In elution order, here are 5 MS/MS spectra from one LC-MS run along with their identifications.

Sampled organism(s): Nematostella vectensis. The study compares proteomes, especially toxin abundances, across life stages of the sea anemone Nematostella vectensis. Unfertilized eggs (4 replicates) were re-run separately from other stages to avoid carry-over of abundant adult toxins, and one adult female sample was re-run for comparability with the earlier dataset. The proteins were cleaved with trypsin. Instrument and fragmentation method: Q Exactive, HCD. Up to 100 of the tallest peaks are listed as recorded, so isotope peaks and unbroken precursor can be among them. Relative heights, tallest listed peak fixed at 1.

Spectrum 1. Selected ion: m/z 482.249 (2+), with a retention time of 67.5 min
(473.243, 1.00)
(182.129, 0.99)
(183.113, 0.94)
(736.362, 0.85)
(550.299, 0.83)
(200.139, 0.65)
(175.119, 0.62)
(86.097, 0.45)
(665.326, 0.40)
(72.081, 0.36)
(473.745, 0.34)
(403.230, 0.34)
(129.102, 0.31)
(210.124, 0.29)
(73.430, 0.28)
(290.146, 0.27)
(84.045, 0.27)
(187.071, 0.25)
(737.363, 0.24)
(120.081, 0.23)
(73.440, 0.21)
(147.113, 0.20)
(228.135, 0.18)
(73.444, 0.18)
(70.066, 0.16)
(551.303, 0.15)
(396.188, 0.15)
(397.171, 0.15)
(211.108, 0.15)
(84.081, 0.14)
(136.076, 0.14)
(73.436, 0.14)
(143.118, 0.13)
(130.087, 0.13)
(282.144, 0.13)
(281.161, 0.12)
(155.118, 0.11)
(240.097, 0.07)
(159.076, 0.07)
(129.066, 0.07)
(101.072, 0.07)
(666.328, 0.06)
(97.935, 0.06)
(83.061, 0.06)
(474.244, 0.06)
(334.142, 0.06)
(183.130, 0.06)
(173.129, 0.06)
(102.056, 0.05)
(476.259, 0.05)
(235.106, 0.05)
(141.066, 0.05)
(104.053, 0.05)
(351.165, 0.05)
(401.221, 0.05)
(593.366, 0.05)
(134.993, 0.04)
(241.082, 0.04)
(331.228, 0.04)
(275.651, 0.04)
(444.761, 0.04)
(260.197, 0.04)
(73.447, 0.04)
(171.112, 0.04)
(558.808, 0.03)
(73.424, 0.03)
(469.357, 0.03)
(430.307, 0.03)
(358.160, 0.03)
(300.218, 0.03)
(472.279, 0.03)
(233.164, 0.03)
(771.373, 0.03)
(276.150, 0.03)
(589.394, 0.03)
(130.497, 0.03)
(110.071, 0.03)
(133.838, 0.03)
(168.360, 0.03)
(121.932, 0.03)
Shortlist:
#1 QVADFIDR (prob. 99%)
Explained peaks: {"72.081": "immonium V", "84.045": "immonium Q-NH3", "86.097": "immonium L/I", "101.072": "a1", "120.081": "immonium F", "143.118": "int. VA-CO", "159.076": "int. AD-CO", "171.112": "int. VA", "175.119": "y1", "187.071": "int. AD", "200.139": "a2", "210.124": "b2-H2O", "211.108": "b2-NH3", "228.135": "b2", "275.651": "y4²⁺", "281.161": "b3-H2O", "282.144": "b3-NH3", "290.146": "y2", "334.142": "int. ADF", "396.188": "b4-H2O", "397.171": "b4-NH3", "403.230": "y3", "473.243": "precursor-H2O²⁺", "473.745": "precursor-H2O²⁺ isotope", "474.244": "precursor-H2O²⁺ 2nd isotope", "550.299": "y4", "551.303": "y4 isotope", "665.326": "y5", "666.328": "y5 isotope", "736.362": "y6", "737.363": "y6 isotope", "771.373": "b7-H2O"}

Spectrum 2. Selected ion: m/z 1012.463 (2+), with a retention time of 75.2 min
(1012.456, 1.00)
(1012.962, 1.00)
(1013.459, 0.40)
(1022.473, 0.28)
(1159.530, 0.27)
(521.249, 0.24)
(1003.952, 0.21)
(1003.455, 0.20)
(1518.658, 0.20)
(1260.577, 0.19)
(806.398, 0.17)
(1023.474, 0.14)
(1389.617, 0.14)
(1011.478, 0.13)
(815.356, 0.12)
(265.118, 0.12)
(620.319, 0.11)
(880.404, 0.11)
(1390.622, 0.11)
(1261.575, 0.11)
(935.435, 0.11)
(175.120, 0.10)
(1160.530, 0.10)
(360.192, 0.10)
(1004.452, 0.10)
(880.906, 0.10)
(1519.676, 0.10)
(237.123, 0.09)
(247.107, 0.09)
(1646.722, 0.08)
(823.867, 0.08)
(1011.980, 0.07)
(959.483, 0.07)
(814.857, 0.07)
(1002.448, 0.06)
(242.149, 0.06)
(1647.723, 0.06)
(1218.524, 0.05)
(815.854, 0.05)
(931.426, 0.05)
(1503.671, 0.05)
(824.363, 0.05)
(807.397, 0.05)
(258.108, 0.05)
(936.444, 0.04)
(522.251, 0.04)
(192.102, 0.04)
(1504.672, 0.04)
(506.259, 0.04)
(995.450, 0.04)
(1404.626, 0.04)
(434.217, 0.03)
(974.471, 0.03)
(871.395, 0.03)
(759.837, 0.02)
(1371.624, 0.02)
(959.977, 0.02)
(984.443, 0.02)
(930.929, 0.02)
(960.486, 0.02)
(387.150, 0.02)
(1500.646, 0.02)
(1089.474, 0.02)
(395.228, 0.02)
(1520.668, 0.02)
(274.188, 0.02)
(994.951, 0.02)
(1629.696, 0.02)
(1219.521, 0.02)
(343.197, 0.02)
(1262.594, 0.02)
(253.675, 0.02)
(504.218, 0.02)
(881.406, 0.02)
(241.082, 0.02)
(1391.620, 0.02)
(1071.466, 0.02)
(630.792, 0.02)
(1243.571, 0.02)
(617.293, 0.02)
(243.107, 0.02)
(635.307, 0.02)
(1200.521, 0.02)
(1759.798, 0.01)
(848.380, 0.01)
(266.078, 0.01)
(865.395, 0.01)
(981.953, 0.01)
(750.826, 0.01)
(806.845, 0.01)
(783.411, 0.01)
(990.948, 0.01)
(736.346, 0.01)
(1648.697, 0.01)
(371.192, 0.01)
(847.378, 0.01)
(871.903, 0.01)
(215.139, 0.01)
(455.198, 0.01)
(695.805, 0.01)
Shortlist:
#1 YTIQEETHSEWVSC[Carbamidomethyl]VR (prob. 99%)
Explained peaks: {"175.120": "y1", "215.139": "int. TI", "237.123": "a2", "242.149": "int. IQ", "247.107": "b2-H2O", "258.108": "int. QE", "265.118": "b2", "274.188": "y2", "343.197": "int. TIQ", "360.192": "b3-H2O", "371.192": "int. IQE", "387.150": "int. QEE", "434.217": "y3", "504.218": "y4-NH3", "506.259": "b4", "521.249": "y4", "522.251": "y4 isotope", "617.293": "b5-H2O", "620.319": "y5", "630.792": "y10²⁺", "635.307": "b5", "750.826": "y12-H2O²⁺", "759.837": "y12²⁺", "806.398": "y6", "807.397": "y6 isotope", "814.857": "y13-H2O²⁺", "815.356": "y13-NH3²⁺", "815.854": "y13-NH3²⁺ isotope", "823.867": "y13²⁺", "824.363": "y13²⁺ isotope", "847.378": "b7-H2O", "865.395": "b7", "871.395": "y14-H2O²⁺", "871.903": "y14-H2O²⁺ isotope", "880.404": "y14²⁺", "880.906": "y14²⁺ isotope", "881.406": "y14²⁺ 2nd isotope", "930.929": "y15²⁺", "935.435": "y7", "936.444": "y7 isotope", "984.443": "b8-H2O", "1002.448": "b8", "1003.455": "precursor-H2O²⁺", "1003.952": "precursor-H2O²⁺ isotope", "1004.452": "precursor-H2O²⁺ 2nd isotope", "1012.456": "precursor²⁺", "1012.962": "precursor²⁺ isotope", "1013.459": "precursor²⁺ 2nd isotope", "1022.473": "y8", "1023.474": "y8 isotope", "1071.466": "b9-H2O", "1089.474": "b9", "1159.530": "y9", "1160.530": "y9 isotope", "1200.521": "b10-H2O", "1218.524": "b10", "1219.521": "b10 isotope", "1260.577": "y10", "1261.575": "y10 isotope", "1371.624": "y11-H2O", "1389.617": "y11", "1390.622": "y11 isotope", "1391.620": "y11 2nd isotope", "1500.646": "y12-H2O", "1503.671": "b12", "1504.672": "b12 isotope", "1518.658": "y12", "1629.696": "y13-NH3", "1646.722": "y13", "1647.723": "y13 isotope", "1759.798": "y14"}

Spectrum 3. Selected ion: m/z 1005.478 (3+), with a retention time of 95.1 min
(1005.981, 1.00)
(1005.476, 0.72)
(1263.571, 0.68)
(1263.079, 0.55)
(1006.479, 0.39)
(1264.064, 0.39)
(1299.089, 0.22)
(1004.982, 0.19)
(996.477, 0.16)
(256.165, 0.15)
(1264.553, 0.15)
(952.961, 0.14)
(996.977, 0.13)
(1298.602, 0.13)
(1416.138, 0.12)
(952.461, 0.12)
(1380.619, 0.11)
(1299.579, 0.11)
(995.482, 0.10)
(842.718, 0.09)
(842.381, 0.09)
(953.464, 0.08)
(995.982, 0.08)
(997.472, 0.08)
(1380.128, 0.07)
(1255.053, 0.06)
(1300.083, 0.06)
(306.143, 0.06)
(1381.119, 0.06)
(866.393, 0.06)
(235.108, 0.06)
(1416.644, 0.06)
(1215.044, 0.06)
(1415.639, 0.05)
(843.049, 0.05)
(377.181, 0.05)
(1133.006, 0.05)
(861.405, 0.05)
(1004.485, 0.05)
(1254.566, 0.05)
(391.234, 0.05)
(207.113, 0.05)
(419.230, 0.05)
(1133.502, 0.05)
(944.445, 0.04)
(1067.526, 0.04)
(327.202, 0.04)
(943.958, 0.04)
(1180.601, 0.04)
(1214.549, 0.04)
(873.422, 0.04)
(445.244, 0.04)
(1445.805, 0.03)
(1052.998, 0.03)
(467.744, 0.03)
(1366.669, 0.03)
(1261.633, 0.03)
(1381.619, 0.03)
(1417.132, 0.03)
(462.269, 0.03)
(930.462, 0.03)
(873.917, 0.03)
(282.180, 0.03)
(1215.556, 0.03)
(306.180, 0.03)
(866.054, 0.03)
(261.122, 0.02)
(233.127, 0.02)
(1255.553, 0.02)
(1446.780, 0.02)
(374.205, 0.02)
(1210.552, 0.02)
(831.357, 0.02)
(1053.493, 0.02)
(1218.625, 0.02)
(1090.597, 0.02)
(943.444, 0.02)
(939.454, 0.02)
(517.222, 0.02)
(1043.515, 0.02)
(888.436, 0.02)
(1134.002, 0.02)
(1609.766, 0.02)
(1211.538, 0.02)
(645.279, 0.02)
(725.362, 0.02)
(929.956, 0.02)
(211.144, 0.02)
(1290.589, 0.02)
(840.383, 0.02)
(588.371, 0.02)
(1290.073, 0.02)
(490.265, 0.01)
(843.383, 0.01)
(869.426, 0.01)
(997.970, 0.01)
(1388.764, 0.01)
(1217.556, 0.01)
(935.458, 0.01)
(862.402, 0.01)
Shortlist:
#1 ALAYAPYC[Carbamidomethyl]DMLWC[Carbamidomethyl]ETGKPNIEEARR (prob. 90%)
Explained peaks: {"207.113": "int. AY-CO", "233.127": "int. PY-CO", "235.108": "int. AY", "256.165": "b3", "261.122": "int. PY", "306.143": "int. AYA", "391.234": "a4", "419.230": "b4", "462.269": "a5", "490.265": "b5", "873.422": "y14²⁺", "873.917": "y14²⁺ isotope", "929.956": "y15²⁺", "930.462": "y15²⁺ isotope", "995.482": "y16²⁺", "995.982": "y16²⁺ isotope", "996.477": "y16²⁺ 2nd isotope", "996.977": "y16²⁺ 3rd isotope", "1005.476": "precursor³⁺", "1052.998": "y17²⁺", "1053.493": "y17²⁺ isotope", "1133.006": "y18²⁺", "1133.502": "y18²⁺ isotope", "1134.002": "y18²⁺ 2nd isotope", "1214.549": "y19²⁺", "1215.044": "y19²⁺ isotope", "1215.556": "y19²⁺ 2nd isotope", "1254.566": "y20-NH3²⁺", "1263.079": "y20²⁺", "1263.571": "y20²⁺ isotope", "1264.064": "y20²⁺ 2nd isotope", "1290.073": "y21-NH3²⁺", "1298.602": "y21²⁺", "1380.128": "y22²⁺", "1380.619": "y22²⁺ isotope", "1381.119": "y22²⁺ 2nd isotope", "1381.619": "y22²⁺ 3rd isotope", "1415.639": "y23²⁺", "1416.138": "y23²⁺ isotope", "1416.644": "y23²⁺ 2nd isotope"}

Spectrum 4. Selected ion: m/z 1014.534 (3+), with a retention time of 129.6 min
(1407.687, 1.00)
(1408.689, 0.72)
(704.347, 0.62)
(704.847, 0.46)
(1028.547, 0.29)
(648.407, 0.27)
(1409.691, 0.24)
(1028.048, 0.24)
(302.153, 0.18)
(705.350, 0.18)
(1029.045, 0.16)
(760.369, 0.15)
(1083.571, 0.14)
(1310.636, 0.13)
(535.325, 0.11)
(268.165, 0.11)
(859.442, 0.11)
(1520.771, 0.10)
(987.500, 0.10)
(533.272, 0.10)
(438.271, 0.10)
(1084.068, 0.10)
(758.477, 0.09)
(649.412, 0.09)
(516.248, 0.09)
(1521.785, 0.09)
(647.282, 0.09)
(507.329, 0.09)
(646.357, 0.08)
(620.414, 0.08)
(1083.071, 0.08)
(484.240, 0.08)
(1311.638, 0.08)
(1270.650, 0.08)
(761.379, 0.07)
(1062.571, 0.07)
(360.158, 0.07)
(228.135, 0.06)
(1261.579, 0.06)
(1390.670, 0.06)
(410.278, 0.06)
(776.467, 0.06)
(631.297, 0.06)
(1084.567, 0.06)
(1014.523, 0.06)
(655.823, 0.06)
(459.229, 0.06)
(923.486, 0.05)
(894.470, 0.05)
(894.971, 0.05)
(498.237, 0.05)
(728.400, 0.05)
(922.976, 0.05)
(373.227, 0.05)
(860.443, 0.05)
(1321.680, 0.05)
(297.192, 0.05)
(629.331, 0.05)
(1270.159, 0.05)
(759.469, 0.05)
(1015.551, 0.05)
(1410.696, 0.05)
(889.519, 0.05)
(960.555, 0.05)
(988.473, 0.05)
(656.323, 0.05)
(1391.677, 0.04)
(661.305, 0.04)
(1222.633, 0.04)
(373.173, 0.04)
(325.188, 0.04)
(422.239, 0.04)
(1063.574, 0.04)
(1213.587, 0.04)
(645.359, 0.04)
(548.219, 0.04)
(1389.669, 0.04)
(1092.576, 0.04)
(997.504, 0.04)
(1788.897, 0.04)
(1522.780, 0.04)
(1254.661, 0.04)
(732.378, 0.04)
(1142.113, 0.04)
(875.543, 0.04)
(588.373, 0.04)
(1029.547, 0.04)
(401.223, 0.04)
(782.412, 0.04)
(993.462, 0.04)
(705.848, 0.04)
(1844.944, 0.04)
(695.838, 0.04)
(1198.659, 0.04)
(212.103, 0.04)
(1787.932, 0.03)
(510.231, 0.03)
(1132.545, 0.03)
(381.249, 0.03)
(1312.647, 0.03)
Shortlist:
#1 MGLVDMLVQPLGPGLLPPSENTHQQLEK (prob. 99%)
Explained peaks: {"212.103": "int. GPG", "228.135": "int. VQ", "268.165": "int. PLG", "302.153": "b3", "325.188": "int. VQP", "360.158": "int. DML", "373.227": "a4", "381.249": "int. PGLL", "401.223": "b4", "422.239": "int. PLGPG", "438.271": "int. LVQP", "459.229": "int. LVDM", "498.237": "b5-H2O", "516.248": "b5", "535.325": "int. PLGPGL", "645.359": "y5", "647.282": "b6", "655.823": "y11²⁺", "656.323": "y11²⁺ isotope", "695.838": "y12-NH3²⁺", "704.347": "y12²⁺", "704.847": "y12²⁺ isotope", "705.350": "y12²⁺ 2nd isotope", "705.848": "y12²⁺ 3rd isotope", "732.378": "a7", "760.369": "b7", "761.379": "b7 isotope", "782.412": "y6", "859.442": "b8", "860.443": "b8 isotope", "894.470": "y16²⁺", "894.971": "y16²⁺ isotope", "922.976": "y17²⁺", "923.486": "y17²⁺ isotope", "987.500": "b9", "997.504": "y8", "1028.048": "y19²⁺", "1028.547": "y19²⁺ isotope", "1029.045": "y19²⁺ 2nd isotope", "1029.547": "y19²⁺ 3rd isotope", "1083.071": "y20-H2O²⁺", "1083.571": "y20-NH3²⁺", "1084.068": "y20-NH3²⁺ isotope", "1084.567": "y20-NH3²⁺ 2nd isotope", "1213.587": "y10", "1254.661": "b12", "1310.636": "y11", "1311.638": "y11 isotope", "1312.647": "y11 2nd isotope", "1389.669": "y12-H2O", "1390.670": "y12-NH3", "1391.677": "y12-NH3 isotope", "1407.687": "y12", "1408.689": "y12 isotope", "1409.691": "y12 2nd isotope", "1410.696": "y12 3rd isotope", "1520.771": "y13", "1521.785": "y13 isotope", "1522.780": "y13 2nd isotope", "1787.932": "y16", "1844.944": "y17"}

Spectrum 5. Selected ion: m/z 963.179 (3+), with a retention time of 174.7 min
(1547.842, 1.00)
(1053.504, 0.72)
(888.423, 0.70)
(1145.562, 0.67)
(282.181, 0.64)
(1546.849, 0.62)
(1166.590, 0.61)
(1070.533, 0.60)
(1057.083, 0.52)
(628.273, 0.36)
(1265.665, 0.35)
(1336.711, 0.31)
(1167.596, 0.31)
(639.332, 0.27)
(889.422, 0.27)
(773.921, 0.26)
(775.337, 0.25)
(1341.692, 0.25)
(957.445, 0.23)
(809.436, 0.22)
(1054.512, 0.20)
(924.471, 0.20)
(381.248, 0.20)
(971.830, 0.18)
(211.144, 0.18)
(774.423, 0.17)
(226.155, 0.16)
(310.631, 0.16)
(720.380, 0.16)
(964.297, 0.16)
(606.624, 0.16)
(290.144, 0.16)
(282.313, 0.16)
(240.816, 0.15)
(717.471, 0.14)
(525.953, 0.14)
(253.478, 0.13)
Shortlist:
#1 DFHEVFLSLGPVPLAVLEDAVSEYIK (prob. 90%)
Explained peaks: {"211.144": "int. PL", "282.181": "int. PLA", "381.248": "int. VPLA", "628.273": "b5", "639.332": "y5", "720.380": "y6-H2O", "773.921": "y14²⁺", "774.423": "y14²⁺ isotope", "775.337": "b6", "809.436": "y7", "888.423": "b7", "889.422": "b7 isotope", "924.471": "y8", "957.445": "b8-H2O", "1053.504": "y9", "1054.512": "y9 isotope", "1057.083": "y20²⁺", "1070.533": "b9-H2O", "1145.562": "b10", "1166.590": "y10", "1167.596": "y10 isotope", "1265.665": "y11", "1336.711": "y12", "1341.692": "b12", "1546.849": "y14", "1547.842": "y14 isotope"}